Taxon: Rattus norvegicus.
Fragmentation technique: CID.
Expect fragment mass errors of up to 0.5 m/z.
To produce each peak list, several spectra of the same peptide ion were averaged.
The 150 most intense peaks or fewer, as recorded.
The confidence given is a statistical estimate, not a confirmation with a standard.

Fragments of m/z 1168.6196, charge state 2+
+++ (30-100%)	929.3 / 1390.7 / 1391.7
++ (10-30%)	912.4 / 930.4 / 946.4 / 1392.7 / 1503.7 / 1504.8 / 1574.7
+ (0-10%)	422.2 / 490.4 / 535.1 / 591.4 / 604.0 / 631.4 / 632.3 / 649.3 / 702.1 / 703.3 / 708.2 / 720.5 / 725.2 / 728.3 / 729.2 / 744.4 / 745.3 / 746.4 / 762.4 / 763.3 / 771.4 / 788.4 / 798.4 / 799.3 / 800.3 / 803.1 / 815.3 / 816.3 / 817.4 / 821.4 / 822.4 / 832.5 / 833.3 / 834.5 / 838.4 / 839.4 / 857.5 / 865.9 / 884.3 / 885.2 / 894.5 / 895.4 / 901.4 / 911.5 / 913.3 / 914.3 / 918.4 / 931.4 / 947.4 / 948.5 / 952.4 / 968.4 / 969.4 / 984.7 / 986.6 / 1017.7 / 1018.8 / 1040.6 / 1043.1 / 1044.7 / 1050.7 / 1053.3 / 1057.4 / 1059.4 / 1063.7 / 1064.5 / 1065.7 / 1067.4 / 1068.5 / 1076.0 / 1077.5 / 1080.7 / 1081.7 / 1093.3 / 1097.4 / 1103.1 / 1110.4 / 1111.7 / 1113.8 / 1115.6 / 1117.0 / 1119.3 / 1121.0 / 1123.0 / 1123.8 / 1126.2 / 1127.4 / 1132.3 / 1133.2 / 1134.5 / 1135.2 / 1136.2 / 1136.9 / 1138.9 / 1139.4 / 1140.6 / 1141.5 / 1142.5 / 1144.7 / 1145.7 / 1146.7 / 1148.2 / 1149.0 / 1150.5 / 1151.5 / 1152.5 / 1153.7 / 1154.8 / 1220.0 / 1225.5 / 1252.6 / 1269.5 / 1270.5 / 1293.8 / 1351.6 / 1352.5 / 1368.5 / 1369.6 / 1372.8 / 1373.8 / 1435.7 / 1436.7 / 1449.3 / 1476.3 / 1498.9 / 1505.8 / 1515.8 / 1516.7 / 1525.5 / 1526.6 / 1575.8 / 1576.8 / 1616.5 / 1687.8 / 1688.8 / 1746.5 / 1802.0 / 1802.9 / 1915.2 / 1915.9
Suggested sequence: NC(+57.02)FLNLAIPIIVFTETSEVR, 0.99
Modifications: carbamidomethylation on C2
Molecular formula: C106H170N26O31S
Theoretical neutral mass: 2335.2246 Da
Matched intensity: 64%
Bond coverage: 7 of 19
Peak annotations: y7 (821.4); y8 (968.4); y9 (1067.4); y12 (1390.7); y13 (1503.7); y14 (1574.7); y16 (1802.0); b6 (762.4); b7 (833.3); b8 (946.4); b11 (1269.5); b12 (1368.5); b6-17 (745.3); b7-17 (816.3); b8-17 (929.3); b10-17 (1139.4); b6-17+i (746.4); b6+i (763.3); b7-17+i (817.4); y7+i (822.4); b8-17+i (930.4); b8+i (947.4); y8+i (969.4); y9+i (1068.5); b11+i (1270.5); b12+i (1369.6); y12+i (1391.7); y13+i (1504.8); y14+i (1575.8); y16+i (1802.9)